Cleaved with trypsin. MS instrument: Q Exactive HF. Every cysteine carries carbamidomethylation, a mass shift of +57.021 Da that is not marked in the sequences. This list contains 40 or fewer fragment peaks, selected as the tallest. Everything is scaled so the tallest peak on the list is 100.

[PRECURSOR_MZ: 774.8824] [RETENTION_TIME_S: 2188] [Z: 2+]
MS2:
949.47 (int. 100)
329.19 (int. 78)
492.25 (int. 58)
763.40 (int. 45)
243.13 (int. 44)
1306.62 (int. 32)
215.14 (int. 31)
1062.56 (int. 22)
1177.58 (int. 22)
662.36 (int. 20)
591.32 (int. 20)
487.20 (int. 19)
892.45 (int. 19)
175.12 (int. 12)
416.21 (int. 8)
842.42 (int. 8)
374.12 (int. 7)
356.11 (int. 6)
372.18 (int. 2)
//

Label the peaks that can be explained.
y_1 = 175.12, y_3 = 329.19, y_4 = 492.25, y_5 = 591.32, y_6 = 662.36, y_7 = 763.40, y_8 = 892.45, y_9 = 949.47, y_10 = 1062.56, y_11 = 1177.58, y_12 = 1306.62, b_2 = 243.13, b_3 = 372.18, b_4 = 487.20, a_2 = 215.14, internal-EED-18 = 356.11, internal-EED = 374.12

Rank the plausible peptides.
IEEDLGETAVYPGR, probability 0.99

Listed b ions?
b2, b3 and b4.

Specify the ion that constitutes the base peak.
The m/z 949.47 peak is y_9, meaning the last 9 residues (GETAVYPGR), charge 1+.